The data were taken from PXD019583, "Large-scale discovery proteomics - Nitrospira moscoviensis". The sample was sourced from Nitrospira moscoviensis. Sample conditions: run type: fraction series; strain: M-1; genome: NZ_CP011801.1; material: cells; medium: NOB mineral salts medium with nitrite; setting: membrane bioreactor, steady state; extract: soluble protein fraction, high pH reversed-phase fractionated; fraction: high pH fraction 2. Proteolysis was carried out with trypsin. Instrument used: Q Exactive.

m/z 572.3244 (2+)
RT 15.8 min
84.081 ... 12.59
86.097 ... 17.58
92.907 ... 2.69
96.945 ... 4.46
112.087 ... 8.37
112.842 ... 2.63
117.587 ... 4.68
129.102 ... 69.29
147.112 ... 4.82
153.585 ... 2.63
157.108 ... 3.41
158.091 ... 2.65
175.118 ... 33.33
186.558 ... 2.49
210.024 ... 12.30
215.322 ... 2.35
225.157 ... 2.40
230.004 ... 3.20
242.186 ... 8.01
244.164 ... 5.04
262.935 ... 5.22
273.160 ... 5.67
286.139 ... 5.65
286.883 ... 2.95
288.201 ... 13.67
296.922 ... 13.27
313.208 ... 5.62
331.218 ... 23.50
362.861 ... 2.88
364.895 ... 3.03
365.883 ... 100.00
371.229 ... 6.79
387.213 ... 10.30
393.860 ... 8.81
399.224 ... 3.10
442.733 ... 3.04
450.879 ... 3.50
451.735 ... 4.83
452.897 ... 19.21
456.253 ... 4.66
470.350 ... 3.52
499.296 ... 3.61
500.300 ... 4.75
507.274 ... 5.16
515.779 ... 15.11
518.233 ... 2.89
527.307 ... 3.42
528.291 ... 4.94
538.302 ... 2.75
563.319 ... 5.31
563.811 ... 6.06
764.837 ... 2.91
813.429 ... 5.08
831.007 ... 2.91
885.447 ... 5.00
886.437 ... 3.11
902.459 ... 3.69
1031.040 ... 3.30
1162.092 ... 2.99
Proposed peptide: IKELDVDRR [secure]
Mods: none | Formula: C48H86N16O16 | Calculated mass: 1142.6408 Da | Precursor mass error: -5.7 ppm | Explained intensity: 38% | Organism: Nitrospira moscoviensis | Precursor neutral mass: 1142.634 Da | Stretches of unproven order: L4-D5, V6-D7
Peak labels:
| m/z | ion |
|---|---|
| 175.118 | y1 |
| 331.218 | y2 |
| 86.097 | immonium L/I |
| 515.779 | y8^2 |
| 84.081 | immonium K-NH3 |
| 387.213 | y6^2 |
| 112.087 | immonium R-NH3 |
| 242.186 | b2 |
| 371.229 | b3 |
| 563.811 | parent-NH3^2 |
| 273.160 | y4^2 |
| 313.208 | y2-H2O |
| 563.319 | parent-H2O^2 |
| 507.274 | y8-NH3^2 |
| 813.429 | b7 |
| 885.447 | y7-NH3 |
| 528.291 | y4-NH3 |
| 451.735 | y7^2 |
| 902.459 | y7 |
| 527.307 | y4-H2O |
| 157.108 | y1-H2O |
| 442.733 | y7-H2O^2 |
| 158.091 | y1-NH3 |
| 225.157 | b2-NH3 |